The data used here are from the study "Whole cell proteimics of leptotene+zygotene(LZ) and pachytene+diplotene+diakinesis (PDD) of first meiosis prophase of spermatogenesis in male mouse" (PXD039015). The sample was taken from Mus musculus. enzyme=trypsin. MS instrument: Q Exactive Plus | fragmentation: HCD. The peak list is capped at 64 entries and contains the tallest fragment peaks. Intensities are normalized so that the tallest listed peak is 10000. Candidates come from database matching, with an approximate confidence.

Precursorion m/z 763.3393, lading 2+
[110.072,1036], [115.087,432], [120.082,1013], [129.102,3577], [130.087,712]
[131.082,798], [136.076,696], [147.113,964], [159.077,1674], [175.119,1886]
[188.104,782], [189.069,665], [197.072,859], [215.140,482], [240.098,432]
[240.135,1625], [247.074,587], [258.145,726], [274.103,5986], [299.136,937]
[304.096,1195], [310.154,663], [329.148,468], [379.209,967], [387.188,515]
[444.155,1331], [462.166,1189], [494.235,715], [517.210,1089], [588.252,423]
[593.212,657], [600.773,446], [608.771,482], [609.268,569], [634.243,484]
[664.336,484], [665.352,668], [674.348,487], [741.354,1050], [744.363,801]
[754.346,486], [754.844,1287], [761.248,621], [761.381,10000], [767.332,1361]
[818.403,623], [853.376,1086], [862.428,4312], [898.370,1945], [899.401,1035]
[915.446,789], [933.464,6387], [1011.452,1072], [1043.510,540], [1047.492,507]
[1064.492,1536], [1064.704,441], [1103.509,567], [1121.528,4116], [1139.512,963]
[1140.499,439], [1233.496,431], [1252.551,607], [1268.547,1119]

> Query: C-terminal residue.
Arginine, i.e. R.

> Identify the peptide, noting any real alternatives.
SADMGMATPSSSVER
Confidence: firm

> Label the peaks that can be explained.
y(7) 761.381, y(9) 933.464, b(3) 274.103, y(8) 862.428, y(11) 1121.528, y(1) 175.119, b(2) 159.077, b(5)-H2O 444.155, int. DMG 304.096, b(5) 462.166, a(2) 131.082, y(9)-H2O 915.446, int. MG 189.069, b(6) 593.212, int. DM 247.074, y(11)-H2O 1103.509

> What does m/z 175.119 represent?
The peak at m/z 175.119 is y(1): the last residue (R), charge 1+.

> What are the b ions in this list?
b2, b3, b5 and b6.

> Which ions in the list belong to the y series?
y1, y7, y8, y9 and y11.

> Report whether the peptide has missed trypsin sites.
No.